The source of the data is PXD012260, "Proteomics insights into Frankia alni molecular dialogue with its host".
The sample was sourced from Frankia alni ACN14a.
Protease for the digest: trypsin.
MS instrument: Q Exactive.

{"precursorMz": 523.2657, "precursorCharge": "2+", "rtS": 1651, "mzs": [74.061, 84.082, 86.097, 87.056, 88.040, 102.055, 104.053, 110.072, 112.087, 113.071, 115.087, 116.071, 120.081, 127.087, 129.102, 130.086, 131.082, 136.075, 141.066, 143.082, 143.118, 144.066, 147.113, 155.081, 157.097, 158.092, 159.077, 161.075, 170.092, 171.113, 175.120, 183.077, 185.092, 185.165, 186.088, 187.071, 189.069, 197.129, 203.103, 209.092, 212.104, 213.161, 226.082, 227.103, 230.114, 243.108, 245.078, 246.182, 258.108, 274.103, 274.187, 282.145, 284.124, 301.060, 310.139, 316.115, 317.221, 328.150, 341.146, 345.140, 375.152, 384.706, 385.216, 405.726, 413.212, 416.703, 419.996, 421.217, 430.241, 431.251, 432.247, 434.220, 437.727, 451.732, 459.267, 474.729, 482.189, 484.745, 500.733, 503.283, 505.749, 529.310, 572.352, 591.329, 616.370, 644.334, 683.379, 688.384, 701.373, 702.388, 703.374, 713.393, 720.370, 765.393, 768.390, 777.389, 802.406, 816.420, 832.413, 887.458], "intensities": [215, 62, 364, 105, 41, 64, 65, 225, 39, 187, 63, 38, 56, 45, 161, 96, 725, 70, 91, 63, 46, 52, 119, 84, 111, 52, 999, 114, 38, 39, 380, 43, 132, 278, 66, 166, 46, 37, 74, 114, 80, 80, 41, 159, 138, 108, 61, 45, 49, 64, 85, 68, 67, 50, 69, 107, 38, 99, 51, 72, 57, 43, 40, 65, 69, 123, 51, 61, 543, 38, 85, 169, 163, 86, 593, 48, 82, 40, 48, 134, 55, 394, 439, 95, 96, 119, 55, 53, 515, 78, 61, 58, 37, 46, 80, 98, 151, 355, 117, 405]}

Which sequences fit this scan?
SAADELGQVR [0.99]

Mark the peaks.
{"y1 +R": 175.120, "y2 +V": 274.187, "y4 +GQ": 459.267, "y5 +L": 572.352, "y7 +DE": 816.420, "y8 +A": 887.458, "b2 +SA": 159.077, "b3 +A": 230.114, "b4 +D": 345.140, "y1-NH3": 158.092, "y3-NH3": 385.216, "y6-H2O": 683.379, "b2-H2O": 141.066, "b3-H2O": 212.104, "a2": 131.082, "int. AAD": 258.108, "int. ADE": 316.115, "imm(L/I)": 86.097, "imm(D)": 88.040, "imm(E)": 102.055, "imm(R-NH3)": 112.087}

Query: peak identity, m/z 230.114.
m/z 230.114 is b3: the first 3 residues (SAA), charge 1+.

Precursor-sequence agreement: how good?
Calc. m/z 523.2673, error -3.0 ppm.

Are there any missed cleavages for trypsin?
No missed sites.

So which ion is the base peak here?
The ion b2 accounts for m/z 159.077: the first 2 residues (SA), charge 1+.